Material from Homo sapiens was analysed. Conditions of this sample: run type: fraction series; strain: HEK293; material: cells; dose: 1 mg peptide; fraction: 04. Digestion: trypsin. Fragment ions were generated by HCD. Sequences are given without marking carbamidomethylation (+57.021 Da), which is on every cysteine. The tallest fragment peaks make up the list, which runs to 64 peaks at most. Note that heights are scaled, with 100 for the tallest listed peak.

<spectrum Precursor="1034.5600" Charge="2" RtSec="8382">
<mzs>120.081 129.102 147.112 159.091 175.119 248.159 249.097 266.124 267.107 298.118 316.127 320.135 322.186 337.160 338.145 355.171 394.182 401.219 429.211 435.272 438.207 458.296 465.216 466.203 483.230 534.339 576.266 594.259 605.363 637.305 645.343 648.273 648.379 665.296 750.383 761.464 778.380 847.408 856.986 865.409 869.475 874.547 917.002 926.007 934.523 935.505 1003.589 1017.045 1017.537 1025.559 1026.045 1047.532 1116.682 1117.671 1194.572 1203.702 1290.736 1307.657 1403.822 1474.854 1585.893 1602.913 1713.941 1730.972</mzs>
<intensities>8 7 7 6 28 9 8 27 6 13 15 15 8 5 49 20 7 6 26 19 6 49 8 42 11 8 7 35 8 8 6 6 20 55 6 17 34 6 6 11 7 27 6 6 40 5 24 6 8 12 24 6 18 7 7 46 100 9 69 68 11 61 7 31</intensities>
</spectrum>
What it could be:
  AQ[+0.9840]HQQALSSLELLNVLFR, very strong
Modifications: deamidation on Q2 | Calculated monoisotopic mass: 2067.1113 Da | Matched intensity: 80% | Taxon: Homo sapiens
Ions assigned:
y1 175.12
y2 322.19
y3 435.27
y4 534.34
y5 648.38
y6 761.46
y7 874.55
y8 1003.59
y9 1116.68
y10 1203.70
y11 1290.74
y12 1403.82
y13 1474.85
y14 1602.91
y15 1730.97
y16^2 934.52
b3 338.15
b4 466.20
b5 594.26
b6 665.30
b7 778.38
b8 865.41
b11 1194.57
b12 1307.66
y14-NH3 1585.89
y15-NH3 1713.94
y15-H2O^2 856.99
y16-NH3^2 926.01
b3-H2O 320.14
b6-NH3 648.27
b8-H2O 847.41
a4 438.21
a6 637.31
a7 750.38
p-H2O^2 1025.56
p-NH3^2 1026.05
internal HQ 266.12
internal Q[+0.9840]H 267.11
internal HQQ 394.18
internal HQQA 465.22
imm F 120.08